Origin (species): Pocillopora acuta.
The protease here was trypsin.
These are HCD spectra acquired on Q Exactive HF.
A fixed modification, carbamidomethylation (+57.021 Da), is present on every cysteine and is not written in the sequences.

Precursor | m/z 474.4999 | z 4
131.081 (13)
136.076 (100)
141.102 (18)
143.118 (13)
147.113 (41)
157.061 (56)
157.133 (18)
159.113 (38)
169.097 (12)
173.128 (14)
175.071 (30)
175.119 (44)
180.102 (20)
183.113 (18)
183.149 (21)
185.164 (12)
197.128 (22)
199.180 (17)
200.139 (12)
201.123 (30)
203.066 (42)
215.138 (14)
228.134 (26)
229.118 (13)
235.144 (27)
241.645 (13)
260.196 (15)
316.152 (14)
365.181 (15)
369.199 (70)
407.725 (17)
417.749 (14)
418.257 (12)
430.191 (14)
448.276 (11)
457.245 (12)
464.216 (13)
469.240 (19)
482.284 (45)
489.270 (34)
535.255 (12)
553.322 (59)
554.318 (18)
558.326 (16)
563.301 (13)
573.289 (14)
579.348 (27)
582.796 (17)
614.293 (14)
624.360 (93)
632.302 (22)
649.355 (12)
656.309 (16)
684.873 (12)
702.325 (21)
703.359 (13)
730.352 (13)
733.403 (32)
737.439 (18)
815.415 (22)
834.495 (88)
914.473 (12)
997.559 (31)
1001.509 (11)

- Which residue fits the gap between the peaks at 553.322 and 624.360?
  The residue mass of alanine (A) is 71.037, which matches the gap of 71.038.

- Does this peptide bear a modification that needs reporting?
  None to report.

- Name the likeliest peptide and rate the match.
  SDLNPADGKYPIAALGHR
Probability: 0.99
Could also be: nothing close

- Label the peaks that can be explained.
  - 136.076: immonium Y
- 141.102: int(PA-CO)
- 169.097: int(PA)
- 175.071: a2
- 175.119: y1
- 200.139: int(LN-CO)
- 201.123: int(DL-CO)
- 203.066: b2
- 228.134: int(LN)
- 229.118: int(DL)
- 241.645: y4^2+
- 316.152: b3
- 369.199: y3
- 417.749: y8^2+
- 430.191: b4
- 464.216: int(DGKY)
- 469.240: int(PADGK)
- 482.284: y4
- 489.270: y14^3+
- 553.322: y5
- 624.360: y6
- 632.302: int(PADGKY)
- 649.355: y12^2+
- 684.873: y13^2+
- 733.403: y14^2+
- 737.439: y7
- 834.495: y8
- 997.559: y9

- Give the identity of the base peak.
  m/z 136.076 is due to immonium Y, that is, the immonium ion of tyrosine.

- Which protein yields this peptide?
  Phospholipase B-like (pdam_00019260, A0A3M6URX5, Pocillopora damicornis), residues 410 to 427; number of other genes with the same peptide: 1.

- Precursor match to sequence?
  The calculated m/z is 474.4997, so the error is +0.4 ppm.